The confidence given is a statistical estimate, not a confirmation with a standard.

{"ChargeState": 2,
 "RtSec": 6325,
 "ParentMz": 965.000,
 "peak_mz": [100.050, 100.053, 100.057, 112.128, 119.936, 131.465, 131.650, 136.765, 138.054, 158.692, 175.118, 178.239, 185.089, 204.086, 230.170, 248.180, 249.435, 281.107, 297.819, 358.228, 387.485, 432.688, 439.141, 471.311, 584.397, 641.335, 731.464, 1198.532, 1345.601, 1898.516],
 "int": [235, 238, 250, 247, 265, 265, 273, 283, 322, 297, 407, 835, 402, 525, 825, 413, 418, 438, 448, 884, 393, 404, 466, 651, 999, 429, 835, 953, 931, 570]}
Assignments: b3 = 584.397 | y12 = 1198.532 | y13 = 1345.601 | b1 = 358.228 | b4 = 731.464 | whole tag = 230.170 | b2 = 471.311 | y7 = 641.335 | y1 = 175.118 | internal PS = 185.089
Possible peptides:
* [+229.1629]-QLLFPSEEDSGAGPPR (confidence 0.90)
Mods: a TMT 6/10/11-plex tag on the N-terminus | Share of listed intensity explained: 49% | Protein match: Rho guanine nucleotide exchange factor 1 (ARHGEF1, A0ABI7ZHQ3) | Position in protein: 917-932 | Species: Felis catus | Stretches of unproven order: P5-D9, S10-P15

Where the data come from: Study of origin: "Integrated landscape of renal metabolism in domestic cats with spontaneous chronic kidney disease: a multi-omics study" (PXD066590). Material from Felis catus was analysed. Recorded for this sample: material: kidney cortex. For digestion, trypsin was used. The data come from Orbitrap Fusion Lumos.